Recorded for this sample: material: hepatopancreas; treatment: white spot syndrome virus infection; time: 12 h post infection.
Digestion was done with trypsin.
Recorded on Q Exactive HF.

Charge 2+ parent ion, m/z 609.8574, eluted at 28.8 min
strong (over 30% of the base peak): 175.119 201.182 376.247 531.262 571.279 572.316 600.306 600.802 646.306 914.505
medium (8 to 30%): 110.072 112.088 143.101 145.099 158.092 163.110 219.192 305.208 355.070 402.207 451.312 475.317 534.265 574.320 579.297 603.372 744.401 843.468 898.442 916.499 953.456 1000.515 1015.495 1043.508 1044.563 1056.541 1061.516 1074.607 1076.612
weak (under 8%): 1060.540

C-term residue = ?
It is arginine (R).

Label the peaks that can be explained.
175.119: y1, 744.401: y6, 843.468: y7, 376.247: b1, 475.317: b2, 603.372: b3, 158.092: y1-NH3, 112.088: imm. R-NH3

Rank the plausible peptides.
[+304.2054]-AVQLNVDR
How sure: 95%

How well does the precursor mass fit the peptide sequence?
Referenced to the computed m/z of 609.8590, the error is -2.7 ppm.

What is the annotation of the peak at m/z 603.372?
m/z 603.372 is labelled b3, which refers to the first 3 residues (AVQ), charge 1+.

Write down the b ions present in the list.
b1, b2 and b3.